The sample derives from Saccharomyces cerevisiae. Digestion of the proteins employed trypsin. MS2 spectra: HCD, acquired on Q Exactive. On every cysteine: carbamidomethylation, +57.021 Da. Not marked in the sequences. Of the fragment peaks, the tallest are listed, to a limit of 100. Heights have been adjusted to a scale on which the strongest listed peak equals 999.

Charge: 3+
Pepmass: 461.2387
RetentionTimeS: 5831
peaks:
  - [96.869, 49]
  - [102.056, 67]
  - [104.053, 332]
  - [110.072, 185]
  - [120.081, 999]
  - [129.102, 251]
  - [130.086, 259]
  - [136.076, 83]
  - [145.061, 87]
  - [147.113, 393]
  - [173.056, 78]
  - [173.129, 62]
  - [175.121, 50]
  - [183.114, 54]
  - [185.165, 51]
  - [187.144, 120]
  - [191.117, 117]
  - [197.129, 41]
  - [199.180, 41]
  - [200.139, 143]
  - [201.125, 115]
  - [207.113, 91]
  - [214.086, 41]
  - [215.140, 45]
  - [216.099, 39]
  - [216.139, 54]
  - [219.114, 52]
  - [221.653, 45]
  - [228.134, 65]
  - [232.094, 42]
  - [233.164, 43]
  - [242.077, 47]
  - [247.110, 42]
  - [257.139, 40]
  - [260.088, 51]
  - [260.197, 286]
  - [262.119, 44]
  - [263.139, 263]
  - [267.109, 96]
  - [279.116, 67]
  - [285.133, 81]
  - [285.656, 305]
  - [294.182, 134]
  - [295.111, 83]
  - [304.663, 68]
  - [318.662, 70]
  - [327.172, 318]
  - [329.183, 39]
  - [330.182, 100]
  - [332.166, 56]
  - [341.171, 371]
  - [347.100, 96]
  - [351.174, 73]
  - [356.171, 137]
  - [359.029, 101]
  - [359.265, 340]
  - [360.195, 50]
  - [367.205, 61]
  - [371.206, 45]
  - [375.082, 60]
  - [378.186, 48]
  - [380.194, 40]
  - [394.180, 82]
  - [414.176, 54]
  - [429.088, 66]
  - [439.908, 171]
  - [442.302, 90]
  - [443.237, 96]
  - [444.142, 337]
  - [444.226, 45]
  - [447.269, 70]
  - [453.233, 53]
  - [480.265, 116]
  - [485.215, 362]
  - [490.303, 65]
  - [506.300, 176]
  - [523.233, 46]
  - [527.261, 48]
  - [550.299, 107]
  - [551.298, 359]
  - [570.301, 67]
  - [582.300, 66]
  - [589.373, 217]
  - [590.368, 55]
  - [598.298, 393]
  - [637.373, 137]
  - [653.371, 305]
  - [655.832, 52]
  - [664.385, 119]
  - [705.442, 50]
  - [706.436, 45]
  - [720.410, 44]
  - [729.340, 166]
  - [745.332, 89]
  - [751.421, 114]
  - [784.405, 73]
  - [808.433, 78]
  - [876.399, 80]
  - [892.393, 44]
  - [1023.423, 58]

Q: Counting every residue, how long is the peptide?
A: Residues: 11.

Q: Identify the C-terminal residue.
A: Lysine [K].

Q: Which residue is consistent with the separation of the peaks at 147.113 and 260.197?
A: gap=113.084; residue=leucine or isoleucine (L/I); residue mass=113.084

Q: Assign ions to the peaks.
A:
- immonium E, 102.056
- immonium M, 104.053
- immonium H, 110.072
- immonium F, 120.081
- y1-H2O, 129.102
- y1-NH3, 130.086
- y1, 147.113
- a2, 191.117
- b2, 219.114
- y2, 260.197
- b3, 356.171
- y3, 359.265
- int. M[Oxidation]VL, 360.195
- int. HEL, 380.194
- int. FM[Oxidation]V, 394.180
- int. FHE, 414.176
- precursor-CH4SO+++, 439.908
- y4-CH4SO, 442.302
- b4, 485.215
- y4, 506.300
- int. FHEL, 527.261
- y9-CH4SO++, 550.299
- a5, 570.301
- y9++, 582.300
- y5-CH4SO, 589.373
- b5, 598.298
- y5, 653.371
- y10++, 655.832
- y6-CH4SO, 720.410
- b6, 729.340
- y6, 784.405
- b7, 876.399

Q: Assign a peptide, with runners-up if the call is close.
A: {"AFHELMFM[Oxidation]VLK": "90%", "AFHELM[Oxidation]FMVLK": "10%"}
Localization is not certain.